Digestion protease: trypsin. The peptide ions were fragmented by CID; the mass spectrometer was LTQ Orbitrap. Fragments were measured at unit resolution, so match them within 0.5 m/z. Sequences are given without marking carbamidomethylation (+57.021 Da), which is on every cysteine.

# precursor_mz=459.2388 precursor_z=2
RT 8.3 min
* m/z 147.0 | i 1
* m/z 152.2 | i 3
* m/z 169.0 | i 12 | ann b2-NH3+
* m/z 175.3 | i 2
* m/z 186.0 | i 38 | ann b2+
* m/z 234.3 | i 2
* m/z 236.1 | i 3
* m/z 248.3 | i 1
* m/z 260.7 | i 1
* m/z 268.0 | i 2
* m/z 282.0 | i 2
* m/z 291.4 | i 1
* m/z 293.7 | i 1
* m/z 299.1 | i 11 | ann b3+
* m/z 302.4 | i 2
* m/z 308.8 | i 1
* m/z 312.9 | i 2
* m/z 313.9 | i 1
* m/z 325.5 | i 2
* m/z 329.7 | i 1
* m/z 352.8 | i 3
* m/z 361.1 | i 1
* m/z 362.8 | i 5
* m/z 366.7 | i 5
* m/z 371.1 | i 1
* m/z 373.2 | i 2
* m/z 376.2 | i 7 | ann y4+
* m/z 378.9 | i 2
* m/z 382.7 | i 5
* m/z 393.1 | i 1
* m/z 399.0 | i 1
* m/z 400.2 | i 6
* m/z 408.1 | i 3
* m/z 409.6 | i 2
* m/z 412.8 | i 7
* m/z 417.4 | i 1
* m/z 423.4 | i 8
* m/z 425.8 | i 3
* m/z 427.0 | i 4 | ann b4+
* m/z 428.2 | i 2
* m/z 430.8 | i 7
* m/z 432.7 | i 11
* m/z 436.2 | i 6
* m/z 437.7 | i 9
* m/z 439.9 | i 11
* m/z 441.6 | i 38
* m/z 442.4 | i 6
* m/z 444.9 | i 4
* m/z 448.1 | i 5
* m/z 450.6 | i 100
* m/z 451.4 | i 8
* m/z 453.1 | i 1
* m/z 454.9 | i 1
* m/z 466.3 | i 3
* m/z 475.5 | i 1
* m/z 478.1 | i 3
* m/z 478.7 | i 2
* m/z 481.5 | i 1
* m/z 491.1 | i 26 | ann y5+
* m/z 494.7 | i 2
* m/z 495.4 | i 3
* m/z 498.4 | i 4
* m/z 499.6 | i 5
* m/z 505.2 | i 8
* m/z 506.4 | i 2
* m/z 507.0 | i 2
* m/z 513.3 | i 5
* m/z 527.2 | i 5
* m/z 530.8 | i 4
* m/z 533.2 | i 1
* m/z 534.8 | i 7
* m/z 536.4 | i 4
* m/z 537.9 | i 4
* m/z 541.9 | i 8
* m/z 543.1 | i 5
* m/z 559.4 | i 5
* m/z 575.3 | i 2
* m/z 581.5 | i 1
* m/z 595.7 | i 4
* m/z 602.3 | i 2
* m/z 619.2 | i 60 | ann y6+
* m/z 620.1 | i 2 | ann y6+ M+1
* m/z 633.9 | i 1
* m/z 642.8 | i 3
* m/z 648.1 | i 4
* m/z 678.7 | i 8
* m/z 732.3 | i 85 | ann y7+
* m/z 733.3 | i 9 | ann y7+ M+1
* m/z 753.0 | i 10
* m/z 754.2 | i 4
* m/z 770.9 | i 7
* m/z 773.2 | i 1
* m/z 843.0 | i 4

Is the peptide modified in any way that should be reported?
The answer is no.

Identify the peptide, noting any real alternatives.
GQLQDTGAK
ID confidence: 0.99
Alternatives: -

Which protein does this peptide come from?
Iron-regulated ABC transporter membrane component SufB (C8U37_11210, A0A2T5IIW4), residues 321 to 329.

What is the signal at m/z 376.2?
m/z 376.2 is labelled y4+, which refers to the last 4 residues (TGAK), charge 1+.

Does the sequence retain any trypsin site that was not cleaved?
No site was missed.